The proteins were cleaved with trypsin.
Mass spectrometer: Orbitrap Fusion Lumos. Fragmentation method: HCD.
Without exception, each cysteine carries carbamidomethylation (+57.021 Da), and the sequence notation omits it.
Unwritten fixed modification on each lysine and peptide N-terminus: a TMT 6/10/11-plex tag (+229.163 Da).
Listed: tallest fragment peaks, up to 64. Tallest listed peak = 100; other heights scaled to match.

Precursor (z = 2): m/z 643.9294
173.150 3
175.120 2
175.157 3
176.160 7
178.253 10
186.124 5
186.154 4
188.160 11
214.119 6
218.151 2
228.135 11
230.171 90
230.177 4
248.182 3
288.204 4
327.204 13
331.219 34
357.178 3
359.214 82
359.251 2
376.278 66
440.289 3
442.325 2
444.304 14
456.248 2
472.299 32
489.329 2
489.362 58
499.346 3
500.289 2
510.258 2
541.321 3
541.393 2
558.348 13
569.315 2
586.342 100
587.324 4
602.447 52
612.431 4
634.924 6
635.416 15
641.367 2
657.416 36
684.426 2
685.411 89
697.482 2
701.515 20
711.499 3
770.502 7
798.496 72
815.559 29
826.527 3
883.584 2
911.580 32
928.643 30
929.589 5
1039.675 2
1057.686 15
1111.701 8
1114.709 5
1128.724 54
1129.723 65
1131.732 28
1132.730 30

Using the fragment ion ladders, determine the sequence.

The neutral mass of the precursor (m/z 643.9294, 2+) is 1285.844 Da.

The y ions, taken from the C-terminus, build up from water plus a proton (19.018):
y1 376.278: +357.260 = K(+229.16)
y2 489.362: +113.084 = L/I
y3 602.447: +113.085 = L/I
y4 701.515: +99.068 = V
y5 815.559: +114.044 = N
y6 928.643: +113.084 = L/I
Remaining mass between the last y ion and MH+: 358.21 = E with the terminal +229.16

b ions: N-terminus first, starting mass one proton (1.007):
b1 359.214: +358.207 = E with the terminal +229.16
b2 472.299: +113.085 = L/I
b3 586.342: +114.043 = N
b4 685.411: +99.069 = V
b5 798.496: +113.085 = L/I
b6 911.580: +113.084 = L/I
Going from the last b ion to the whole peptide (MH+ minus water): 357.26 = K(+229.16)

The peptide ELNVIIK is the match, with a theoretical mass of 1285.838 Da. The mass differences alone cannot distinguish L from I.

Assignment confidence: 0.99
Ion assignments:
mz,ion
186.124,int(NV-CO)
214.119,int(NV)
228.135,int(LN)
230.171,cleaved tag
327.204,int(LNV)
331.219,a1
359.214,b1
359.251,y1-NH3
376.278,y1
440.289,int(LNVI)
444.304,a2
472.299,b2
489.362,y2
558.348,a3
569.315,b3-NH3
586.342,b3
602.447,y3
634.924,p-H2O(2+)
635.416,p-NH3(2+)
657.416,a4
685.411,b4
701.515,y4
770.502,a5
798.496,b5
815.559,y5
883.584,a6
911.580,b6
928.643,y6